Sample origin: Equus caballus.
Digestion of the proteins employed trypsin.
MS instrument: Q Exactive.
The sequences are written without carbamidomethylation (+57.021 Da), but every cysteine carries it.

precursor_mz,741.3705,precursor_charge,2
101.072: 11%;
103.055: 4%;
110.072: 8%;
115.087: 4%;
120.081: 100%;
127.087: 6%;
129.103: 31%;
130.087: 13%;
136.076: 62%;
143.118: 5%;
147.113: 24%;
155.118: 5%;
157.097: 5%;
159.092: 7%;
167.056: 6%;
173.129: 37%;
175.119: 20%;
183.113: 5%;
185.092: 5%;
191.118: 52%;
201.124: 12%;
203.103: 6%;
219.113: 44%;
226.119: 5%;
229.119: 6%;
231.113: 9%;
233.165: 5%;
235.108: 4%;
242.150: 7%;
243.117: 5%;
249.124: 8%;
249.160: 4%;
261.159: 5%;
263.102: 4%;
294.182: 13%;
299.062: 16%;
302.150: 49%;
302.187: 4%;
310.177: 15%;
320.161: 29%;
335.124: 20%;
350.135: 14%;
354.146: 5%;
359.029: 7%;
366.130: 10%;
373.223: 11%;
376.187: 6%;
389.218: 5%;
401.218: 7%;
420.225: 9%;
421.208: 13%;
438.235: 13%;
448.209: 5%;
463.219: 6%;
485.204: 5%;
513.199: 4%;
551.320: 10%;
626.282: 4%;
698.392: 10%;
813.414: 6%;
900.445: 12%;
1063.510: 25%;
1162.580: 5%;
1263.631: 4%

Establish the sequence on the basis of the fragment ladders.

At charge 2+, a precursor m/z of 741.3705 gives a neutral mass of 1480.726 Da.

The y series is read from the C-terminus and starts from water plus a proton (19.018):
y1 147.113: +128.095 = K
y2 310.177: +163.064 = Y
y3 438.235: +128.058 = Q
y4 551.320: +113.085 = L/I
y5 698.392: +147.072 = F
y6 813.414: +115.022 = D
y7 900.445: +87.031 = S
y8 1063.510: +163.065 = Y
y9 1162.580: +99.070 = V
y10 1263.631: +101.051 = T
Between the last y ion and the whole peptide (MH+): 218.10 = possibly A + F (order not shown)

b-ion ladder, read starting at the N-terminus, from a single proton (1.007):
b2 219.113: +218.106 = possibly A + F (order not shown)
b3 320.161: +101.048 = T

That gives [218.106]TVYSDFLQYK; these steps do not settle the rest. L stands for leucine or isoleucine, which have the same mass.

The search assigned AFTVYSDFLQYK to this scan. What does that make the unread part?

AF weighs 218.106, for the gap of 218.106.
The whole peptide comes to 1480.724 Da, against 1480.726 measured.

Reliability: 0.99
Fragment ions:
- imm(Q), 101.072
- imm(F), 120.081
- y1-H2O+, 129.103
- y1-NH3+, 130.087
- imm(Y), 136.076
- y1+, 147.113
- internal TV-CO, 173.129
- internal TV-H2O, 183.113
- a2+, 191.118
- internal TV, 201.124
- b2+, 219.113
- internal FT-H2O, 231.113
- internal FL-CO, 233.165
- internal DF-CO, 235.108
- internal LQ, 242.150
- internal FT, 249.124
- internal FL, 261.159
- internal DF, 263.102
- b3-H2O+, 302.150
- y2+, 310.177
- b3+, 320.161
- internal SDF, 350.135
- internal YSD, 366.130
- internal DFL, 376.187
- internal FLQ, 389.218
- b4-H2O+, 401.218
- y3-H2O+, 420.225
- y3-NH3+, 421.208
- y3+, 438.235
- internal SDFL, 463.219
- internal YSDF, 513.199
- y4+, 551.320
- y5+, 698.392
- y6+, 813.414
- y7+, 900.445
- y8+, 1063.510
- y9+, 1162.580
- y10+, 1263.631